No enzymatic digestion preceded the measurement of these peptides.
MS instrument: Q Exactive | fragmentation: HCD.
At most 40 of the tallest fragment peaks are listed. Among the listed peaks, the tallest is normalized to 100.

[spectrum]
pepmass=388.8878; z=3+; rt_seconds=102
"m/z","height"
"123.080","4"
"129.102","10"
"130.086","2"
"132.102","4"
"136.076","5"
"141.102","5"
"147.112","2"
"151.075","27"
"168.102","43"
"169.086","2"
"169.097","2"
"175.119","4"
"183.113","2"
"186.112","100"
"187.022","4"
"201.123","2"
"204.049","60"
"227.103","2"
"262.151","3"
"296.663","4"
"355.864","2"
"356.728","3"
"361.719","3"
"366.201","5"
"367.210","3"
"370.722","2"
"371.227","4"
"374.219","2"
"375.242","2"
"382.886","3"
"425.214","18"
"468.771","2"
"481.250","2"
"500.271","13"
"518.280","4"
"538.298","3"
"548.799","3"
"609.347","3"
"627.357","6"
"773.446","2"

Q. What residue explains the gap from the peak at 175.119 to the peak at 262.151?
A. The distance between the peaks is 87.032, which fits the residue mass of serine (S), 87.032.

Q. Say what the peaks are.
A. y1 +R at 175.119, y2 +S at 262.151, y3 +Y at 425.214, y4 +I at 538.298, y7++ +RNK at 468.771, b5 at 627.357, b6++ +I at 370.722, b3-H2O at 367.210, b4-H2O at 481.250, b5-H2O at 609.347, b6-H2O++ at 361.719, a2 at 201.123, parent-H2O+++ at 382.886, immonium Y at 136.076

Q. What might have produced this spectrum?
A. EVRNKIYSR (0.99)

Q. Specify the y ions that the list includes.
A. y1, y2, y3, y4 and y7.